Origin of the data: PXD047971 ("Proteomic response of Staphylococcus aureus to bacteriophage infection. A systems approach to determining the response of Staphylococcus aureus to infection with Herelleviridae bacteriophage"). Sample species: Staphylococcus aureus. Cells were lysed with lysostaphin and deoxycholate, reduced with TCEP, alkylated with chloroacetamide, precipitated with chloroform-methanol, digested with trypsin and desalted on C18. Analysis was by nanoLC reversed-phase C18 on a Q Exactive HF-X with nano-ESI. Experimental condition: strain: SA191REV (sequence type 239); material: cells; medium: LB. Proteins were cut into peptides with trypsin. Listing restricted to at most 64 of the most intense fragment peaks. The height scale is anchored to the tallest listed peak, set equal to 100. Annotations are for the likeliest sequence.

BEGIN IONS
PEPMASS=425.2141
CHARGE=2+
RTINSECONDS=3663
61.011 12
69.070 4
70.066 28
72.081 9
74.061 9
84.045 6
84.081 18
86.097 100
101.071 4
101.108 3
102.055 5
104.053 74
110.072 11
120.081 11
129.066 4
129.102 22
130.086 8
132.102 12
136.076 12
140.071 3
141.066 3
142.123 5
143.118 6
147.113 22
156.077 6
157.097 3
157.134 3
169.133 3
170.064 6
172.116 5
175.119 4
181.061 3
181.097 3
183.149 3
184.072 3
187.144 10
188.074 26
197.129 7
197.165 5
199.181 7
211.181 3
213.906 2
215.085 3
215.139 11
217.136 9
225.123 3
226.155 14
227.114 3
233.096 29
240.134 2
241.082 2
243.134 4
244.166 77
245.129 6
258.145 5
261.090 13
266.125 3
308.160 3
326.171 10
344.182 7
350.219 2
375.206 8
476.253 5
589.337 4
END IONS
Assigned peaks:
70.066	P immonium
74.061	T immonium
84.045	E-H2O immonium
84.081	K-NH3 immonium
86.097	L/I immonium
101.108	K immonium
102.055	E immonium
104.053	M immonium
129.102	y1-H2O
130.086	y1-NH3
147.113	y1
187.144	internal IT-CO
197.129	internal IT-H2O
215.139	internal IT
225.123	internal EI-H2O
226.155	y2-H2O
233.096	a2
243.134	internal EI
244.166	y2
261.090	b2
326.171	internal EIT-H2O
344.182	internal EIT
375.206	y3
476.253	y4
589.337	y5
Top candidate: MEITMPK, 99%
Molecular formula: C36H64N8O11S2
Bonds covered: 5 of 6
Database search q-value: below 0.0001
Residues whose order the peaks leave open: M1-E2